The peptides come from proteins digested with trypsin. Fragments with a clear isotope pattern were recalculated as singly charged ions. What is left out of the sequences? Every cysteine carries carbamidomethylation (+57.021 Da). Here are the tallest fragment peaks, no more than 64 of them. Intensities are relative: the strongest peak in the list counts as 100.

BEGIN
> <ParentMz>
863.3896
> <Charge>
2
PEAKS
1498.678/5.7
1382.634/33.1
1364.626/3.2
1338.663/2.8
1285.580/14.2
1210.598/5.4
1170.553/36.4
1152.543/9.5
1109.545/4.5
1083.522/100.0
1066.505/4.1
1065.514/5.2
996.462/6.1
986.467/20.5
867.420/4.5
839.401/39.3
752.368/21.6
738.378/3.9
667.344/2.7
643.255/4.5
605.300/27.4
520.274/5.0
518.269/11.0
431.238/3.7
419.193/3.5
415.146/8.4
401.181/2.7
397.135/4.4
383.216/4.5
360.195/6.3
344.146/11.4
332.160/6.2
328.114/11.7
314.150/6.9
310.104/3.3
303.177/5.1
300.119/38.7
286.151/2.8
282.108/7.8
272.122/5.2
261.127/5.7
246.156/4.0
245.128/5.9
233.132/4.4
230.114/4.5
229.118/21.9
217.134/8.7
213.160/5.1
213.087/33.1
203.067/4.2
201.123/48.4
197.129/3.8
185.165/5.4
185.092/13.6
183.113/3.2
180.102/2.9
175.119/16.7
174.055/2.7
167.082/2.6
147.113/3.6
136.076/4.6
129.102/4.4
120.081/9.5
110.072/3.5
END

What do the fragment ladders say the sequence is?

Precursor m/z 863.3896 at 2+ works out to 1724.765 Da neutral mass.

From the C-terminus, the y series, with water plus one proton (19.018) as its origin:
y1 175.119: +156.101 = R
y2 303.177: +128.058 = Q
y3 431.238: +128.061 = Q
y4 518.269: +87.031 = S
y5 605.300: +87.031 = S
y6 752.368: +147.068 = F
y7 839.401: +87.033 = S
y8 986.467: +147.066 = F
y9 1083.522: +97.055 = P
y10 1170.553: +87.031 = S
y11 1285.580: +115.027 = D
y12 1382.634: +97.054 = P
Mass difference, last y ion to MH+: 343.14 = a gap of unknown composition

b-ion series, N-terminus onward, starting at 1.007 (a proton):
b2 229.118: +228.111 = possibly D + L/I, or E + V, or M + P (order not shown)
b3 344.146: +115.028 = D
b? 643.255: +299.109 = a gap of unknown composition

Sequence with mass gaps: [gap 228.111]DPDSPFSFSSQQR.

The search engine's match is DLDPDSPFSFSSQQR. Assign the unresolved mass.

DL weighs 228.111, for the gap of 228.111.
Total: 1724.764 Da calculated, 1724.765 Da from the precursor.

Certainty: 99%
Marked peaks: y1 +R = 175.119 | y2 +Q = 303.177 | y3 +Q = 431.238 | y4 +S = 518.269 | y5 +S = 605.300 | y6 +F = 752.368 | y7 +S = 839.401 | y8 +F = 986.467 | y9 +P = 1083.522 | y10 +S = 1170.553 | y11 +D = 1285.580 | y12 +P = 1382.634 | b2 +DL = 229.118 | b3 +D = 344.146 | b6 +PDS = 643.255 | y2-NH3 = 286.151 | y9-H2O = 1065.514 | y9-NH3 = 1066.505 | y10-H2O = 1152.543 | y12-H2O = 1364.626 | a2 = 201.123 | internal-SP-H2O = 167.082 | internal-SP = 185.092 | internal-DS = 203.067 | internal-DP = 213.087 | internal-PF-CO = 217.134 | internal-PF = 245.128 | internal-PDS-H2O = 282.108 | internal-PDS = 300.119 | internal-SPF-H2O = 314.150 | internal-DPD = 328.114 | internal-SPF = 332.160 | internal-DPDS = 415.146 | internal-SPFS = 419.193 | imm(F) = 120.081